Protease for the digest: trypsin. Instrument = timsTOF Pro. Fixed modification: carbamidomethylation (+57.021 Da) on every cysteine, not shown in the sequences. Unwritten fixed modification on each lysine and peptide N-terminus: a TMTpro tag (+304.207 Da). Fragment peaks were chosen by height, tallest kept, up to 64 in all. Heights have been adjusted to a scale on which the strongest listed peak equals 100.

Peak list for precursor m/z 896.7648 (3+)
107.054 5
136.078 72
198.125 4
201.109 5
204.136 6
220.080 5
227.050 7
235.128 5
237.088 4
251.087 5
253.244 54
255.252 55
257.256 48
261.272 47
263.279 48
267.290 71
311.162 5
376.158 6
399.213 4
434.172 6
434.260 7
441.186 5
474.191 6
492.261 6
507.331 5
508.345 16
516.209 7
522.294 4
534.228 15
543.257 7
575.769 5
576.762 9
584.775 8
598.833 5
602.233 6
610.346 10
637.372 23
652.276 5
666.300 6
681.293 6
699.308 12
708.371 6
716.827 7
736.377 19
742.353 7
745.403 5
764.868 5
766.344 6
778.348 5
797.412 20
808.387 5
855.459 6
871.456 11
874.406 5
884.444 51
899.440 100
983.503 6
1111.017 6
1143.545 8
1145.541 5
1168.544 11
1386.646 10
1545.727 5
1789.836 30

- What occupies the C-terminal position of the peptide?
  Lysine (K).

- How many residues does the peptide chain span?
  Length: 18 residues.

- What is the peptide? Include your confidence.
  ESTNYPGDYTLCVSCEGK (prob. 0.99)

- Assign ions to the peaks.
  508.35  y2 +GK
637.37  y3 +E
797.41  y4 +C
399.21  y4^2
884.44  y5 +S
983.50  y6 +V
492.26  y6^2
1143.55  y7 +C
1789.84  y13
434.26  b1 +E
736.38  b4 +STN
899.44  b5 +Y
1168.54  b8 +PGD
1545.73  b11 +YTL
136.08  Y immonium

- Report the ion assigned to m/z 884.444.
  The ion at m/z 884.444 is y5, corresponding to the last 5 residues (SCEGK), charge 1+.

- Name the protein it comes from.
  Tyrosine-protein kinase (H671_4g12562, A0A061I6D6), residues 128 to 145 (other genes whose proteins hold it: 1).